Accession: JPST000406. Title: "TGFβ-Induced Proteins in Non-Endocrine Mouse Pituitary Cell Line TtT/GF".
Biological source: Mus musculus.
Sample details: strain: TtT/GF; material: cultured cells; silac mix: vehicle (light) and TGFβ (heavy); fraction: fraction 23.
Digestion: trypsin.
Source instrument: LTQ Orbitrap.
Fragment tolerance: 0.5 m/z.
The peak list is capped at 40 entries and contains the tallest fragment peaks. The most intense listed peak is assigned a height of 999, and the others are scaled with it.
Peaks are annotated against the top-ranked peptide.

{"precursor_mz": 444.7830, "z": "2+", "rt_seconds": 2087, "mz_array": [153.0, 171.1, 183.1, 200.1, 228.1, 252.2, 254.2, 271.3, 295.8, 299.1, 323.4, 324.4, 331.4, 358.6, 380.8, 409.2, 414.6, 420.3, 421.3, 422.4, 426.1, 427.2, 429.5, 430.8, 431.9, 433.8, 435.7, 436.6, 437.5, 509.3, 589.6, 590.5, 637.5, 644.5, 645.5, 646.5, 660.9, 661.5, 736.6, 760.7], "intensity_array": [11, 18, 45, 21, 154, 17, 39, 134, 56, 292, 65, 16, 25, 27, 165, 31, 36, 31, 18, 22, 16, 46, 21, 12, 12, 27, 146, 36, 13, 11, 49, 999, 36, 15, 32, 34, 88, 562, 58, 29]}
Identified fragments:
| m/z | ion |
|---|---|
| 200.1 | a3 |
| 228.1 | b3 |
| 252.2 | y2 |
| 271.3 | a4 |
| 295.8 | y5^2+ |
| 299.1 | b4 |
| 331.4 | y6^2+ |
| 380.8 | y7^2+ |
| 435.7 | parent-H2O^2+ |
| 590.5 | y5 |
| 637.5 | b7 |
| 661.5 | y6 |
| 736.6 | b8 |
| 760.7 | y7 |
Sequence: AGVAPLQVK(+6.02) (99%)
Modified residues: a heavy SILAC label on K9 | Calculated monoisotopic mass: 887.5536 Da | Bonds covered: 5 of 8 | Source protein: Filamin-A (Flna, Q8BTM8) | Taxon: Mus musculus | Precursor neutral mass: 887.551 Da | Order not fixed by the main ion series: A1-G2, P5-Q7